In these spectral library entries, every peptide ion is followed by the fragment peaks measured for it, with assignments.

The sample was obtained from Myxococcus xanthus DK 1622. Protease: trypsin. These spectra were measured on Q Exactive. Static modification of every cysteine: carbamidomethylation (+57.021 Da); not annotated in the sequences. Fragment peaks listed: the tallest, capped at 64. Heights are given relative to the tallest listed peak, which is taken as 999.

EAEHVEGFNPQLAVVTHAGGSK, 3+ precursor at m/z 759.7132
157.134; 757
173.092; 156 a2
185.129; 508
207.113; 186
212.103; 187
226.119; 949
230.114; 276
235.108; 433
242.150; 660
261.155; 122
276.155; 234
285.192; 211
287.135; 120
306.145; 603
313.187; 186
339.203; 155 internal PQL
340.162; 150 internal NPQ
348.190; 153 y4
377.182; 208
396.224; 115
419.226; 295 y5
448.215; 122
462.219; 207
467.188; 182 b4
528.315; 842
555.748; 156 b10++
556.290; 212 y6
563.268; 466
566.256; 235 b5
599.354; 202
615.332; 123
619.775; 158 b11++
632.854; 202 y13++
657.332; 466 y7
662.335; 220
670.386; 123
676.317; 135 b12++
695.298; 189 b6
750.405; 120
752.317; 116 b7
756.400; 609 y8
775.421; 138
776.420; 152
828.459; 316
855.469; 565 y9
876.467; 371
877.471; 592
899.390; 344 b8
926.507; 951 y10
957.501; 246
975.539; 251
976.540; 435
995.423; 265 b9-H2O
996.414; 210 b9-NH3
1013.432; 999 b9
1028.537; 328
1039.590; 596 y11
1099.574; 317
1104.596; 327
1118.571; 127
1204.642; 142
1205.646; 572
1238.546; 140 b11
1333.703; 534
Conf.: confident, 99%

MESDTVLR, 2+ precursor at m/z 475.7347
69.071; 40
70.066; 121
72.082; 200 V immonium
74.061; 52 T immonium
84.045; 55 E-H2O immonium
84.081; 150
86.097; 999 L/I immonium
87.056; 20
88.040; 38 D immonium
102.056; 58 E immonium
104.053; 929 M immonium
110.072; 40
112.087; 34 R-NH3 immonium
115.087; 42
120.081; 125
129.103; 209
130.087; 137
134.045; 60
136.076; 117
143.118; 186
147.113; 225
158.092; 23 y1-NH3
159.077; 35
170.063; 65
171.113; 52
173.129; 328 internal TV-CO
175.119; 238 y1
185.165; 63
187.108; 43
188.074; 286
198.058; 39
199.072; 21
201.123; 81 internal TV
215.084; 21
216.098; 280
219.149; 44
233.096; 467 a2
247.129; 49
260.197; 147
261.090; 184 b2
271.176; 47 y2-NH3
288.203; 55 y2
308.154; 70
329.182; 60
387.271; 36 y3
433.215; 45
458.264; 19
468.290; 18
488.320; 221 y4
533.302; 40
603.347; 82 y5
615.299; 51
619.283; 113
633.312; 69
648.331; 48
676.354; 106
690.383; 570 y6
704.347; 212
751.347; 210
775.407; 41
779.368; 62
801.416; 86 y7-H2O
803.405; 53
819.419; 263 y7
Conf.: confident, 99%